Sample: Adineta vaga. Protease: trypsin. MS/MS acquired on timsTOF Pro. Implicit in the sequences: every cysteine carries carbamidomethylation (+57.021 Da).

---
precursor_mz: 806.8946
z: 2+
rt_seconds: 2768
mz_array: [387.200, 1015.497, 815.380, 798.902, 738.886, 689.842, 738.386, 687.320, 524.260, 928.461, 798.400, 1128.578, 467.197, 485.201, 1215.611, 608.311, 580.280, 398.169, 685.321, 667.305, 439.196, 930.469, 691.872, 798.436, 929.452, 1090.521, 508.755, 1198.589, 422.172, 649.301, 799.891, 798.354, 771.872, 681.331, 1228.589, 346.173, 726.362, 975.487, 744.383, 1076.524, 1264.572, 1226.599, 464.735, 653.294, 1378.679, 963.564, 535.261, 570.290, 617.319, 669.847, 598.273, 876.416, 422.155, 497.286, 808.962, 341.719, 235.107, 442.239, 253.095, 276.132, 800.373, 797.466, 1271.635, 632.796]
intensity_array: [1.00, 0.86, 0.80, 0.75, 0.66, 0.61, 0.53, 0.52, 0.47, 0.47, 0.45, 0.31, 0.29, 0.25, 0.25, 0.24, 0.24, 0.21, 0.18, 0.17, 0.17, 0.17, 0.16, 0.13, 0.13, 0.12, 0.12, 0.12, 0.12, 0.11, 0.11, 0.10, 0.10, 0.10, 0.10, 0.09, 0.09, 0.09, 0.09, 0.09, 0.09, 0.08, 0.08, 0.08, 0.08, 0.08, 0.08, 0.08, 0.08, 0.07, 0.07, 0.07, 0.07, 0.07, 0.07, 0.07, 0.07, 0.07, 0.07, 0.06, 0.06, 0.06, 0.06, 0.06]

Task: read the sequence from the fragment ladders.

The uncharged mass of the precursor at m/z 806.8946 (2+) is 1611.775 Da.

y-ion ladder, read starting at the C-terminus, from H2O plus a proton (19.018):
y ion 387.200: +368.182 = residues left unassigned
y ion 524.260: +137.060 = H
y ion 687.320: +163.060 = Y
y ion 815.380: +128.060 = Q
y ion 928.461: +113.081 = L/I
y ion 1015.497: +87.036 = S
y ion 1128.578: +113.081 = L/I
y ion 1215.611: +87.033 = S
y ion 1378.679: +163.068 = Y
Taking the last y ion from MH+ leaves 234.10 = maybe A + Y, or F + S, or H + P; order not shown

Reading the b ions from the N-terminus, with a proton (1.007) as the start:
b2 235.107: +234.100 = maybe A + Y, or F + S, or H + P; order not shown
b3 398.169: +163.062 = Y
b4 485.201: +87.032 = S
b6 685.321: +200.120 = maybe L/I + S, or T + V; order not shown
b7 798.400: +113.079 = L/I
b ion 1226.599: +428.199 = residues left unassigned
Delta (MH+ - H2O - last b): 368.17 = residues left unassigned

Sequence with mass gaps: <234.100>YSLSLQYH<368.182>. Each L may be isoleucine.

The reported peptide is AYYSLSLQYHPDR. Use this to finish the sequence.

234.100 Da is AY, whose residues add up to 234.100.
368.182 Da is PDR, whose residues add up to 368.181.
Peptide mass: 1611.768 Da (calculated).

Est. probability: 99%
Fragment annotation:
387.200,y3
1015.497,y8
815.380,y6
689.842,y11++
687.320,y5
524.260,y4
928.461,y7
798.400,b7
1128.578,y9
467.197,b4-H2O
485.201,b4
1215.611,y10
608.311,y10++
580.280,b5-H2O
398.169,b3
685.321,b6
667.305,b6-H2O
1198.589,y10-NH3
798.354,y6-NH3
681.331,y11-NH3++
1226.599,b10
464.735,y7++
1378.679,y11
235.107,b2
Further peaks fit a co-eluting peptide: QFYVTVEREEWK, charge 2, m/z 807.40; its peaks: b2 276.132, b3 439.196, b6 738.386, y6 876.416, y7 975.487